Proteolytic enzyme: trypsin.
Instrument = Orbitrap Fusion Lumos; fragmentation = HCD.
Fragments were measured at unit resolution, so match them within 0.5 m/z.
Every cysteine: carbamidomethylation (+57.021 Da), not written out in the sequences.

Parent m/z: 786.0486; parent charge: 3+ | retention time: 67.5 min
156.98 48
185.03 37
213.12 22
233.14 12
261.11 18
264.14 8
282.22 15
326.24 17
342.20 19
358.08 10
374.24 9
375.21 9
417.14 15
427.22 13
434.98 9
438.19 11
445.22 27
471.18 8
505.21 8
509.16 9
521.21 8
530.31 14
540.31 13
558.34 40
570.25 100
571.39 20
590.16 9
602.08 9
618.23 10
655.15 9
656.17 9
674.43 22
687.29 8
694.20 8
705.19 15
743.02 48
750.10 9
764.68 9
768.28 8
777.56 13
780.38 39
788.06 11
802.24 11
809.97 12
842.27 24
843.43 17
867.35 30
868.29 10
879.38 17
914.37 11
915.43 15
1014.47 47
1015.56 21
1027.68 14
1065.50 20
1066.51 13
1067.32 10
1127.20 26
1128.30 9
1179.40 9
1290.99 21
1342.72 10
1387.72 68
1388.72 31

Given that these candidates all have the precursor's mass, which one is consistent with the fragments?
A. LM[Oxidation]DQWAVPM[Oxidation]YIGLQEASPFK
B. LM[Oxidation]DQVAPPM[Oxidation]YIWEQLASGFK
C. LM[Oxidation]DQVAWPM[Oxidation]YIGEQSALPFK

Candidate B. Matched b and y ions by option: 1 for A, 12 for B and 3 for C.

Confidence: 99%
Peak identities:
233.14,a2
261.11,b2
358.08,b3-H2O
438.19,y4
509.16,y5
590.16,y10^2+ or b10^2+
674.43,b6
780.38,prec-H2O^3+
842.27,y14^2+
879.38,y8
915.43,b15-H2O^2+
1065.50,y9
1066.51,y9 M+1